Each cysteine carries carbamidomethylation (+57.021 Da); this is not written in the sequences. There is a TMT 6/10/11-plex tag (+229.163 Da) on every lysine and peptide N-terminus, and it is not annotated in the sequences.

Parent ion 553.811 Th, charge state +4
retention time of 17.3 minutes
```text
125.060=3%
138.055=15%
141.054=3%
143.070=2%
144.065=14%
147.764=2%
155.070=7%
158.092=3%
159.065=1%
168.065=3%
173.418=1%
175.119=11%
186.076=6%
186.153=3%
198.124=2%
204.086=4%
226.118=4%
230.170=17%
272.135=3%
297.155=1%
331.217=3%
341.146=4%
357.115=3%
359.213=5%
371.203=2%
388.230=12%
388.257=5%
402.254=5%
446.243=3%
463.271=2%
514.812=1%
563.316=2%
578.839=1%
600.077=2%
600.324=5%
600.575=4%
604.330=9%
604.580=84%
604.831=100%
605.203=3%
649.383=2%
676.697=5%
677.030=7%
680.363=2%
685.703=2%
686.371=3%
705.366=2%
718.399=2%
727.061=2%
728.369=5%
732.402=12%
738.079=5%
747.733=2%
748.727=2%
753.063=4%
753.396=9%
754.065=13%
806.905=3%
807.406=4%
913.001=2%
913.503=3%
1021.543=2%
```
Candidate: ESKPQAGTARPQDVNR (prob. 0.90)
Calculated monoisotopic mass: 2211.2126 Da | Matched intensity: 18% | Bonds covered: 8 of 15 | Protein: Insulin-like growth factor-binding protein 6 (IGFBP6, P24592) | Residues: 119-134 | Precursor neutral mass: 2211.215 Da
Peak labels: 158.092 -> y1-NH3 | 175.119 -> y1 | 230.170 -> tag ion | 272.135 -> y2-NH3 | 331.217 -> a1 | 359.213 -> b1 | 371.203 -> y3-NH3 | 388.230 -> y3 | 402.254 -> b3 2+ | 446.243 -> b2 | 514.812 -> b5 2+ | 578.839 -> b7 2+ | 705.366 -> y13 2+ | 728.369 -> y6 | 738.079 -> parent 3+ | 913.001 -> b13 2+ | 913.503 -> b13 2+ isotope

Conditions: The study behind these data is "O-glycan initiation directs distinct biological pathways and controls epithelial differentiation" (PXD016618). The sample derives from Homo sapiens. Proteins were digested with trypsin.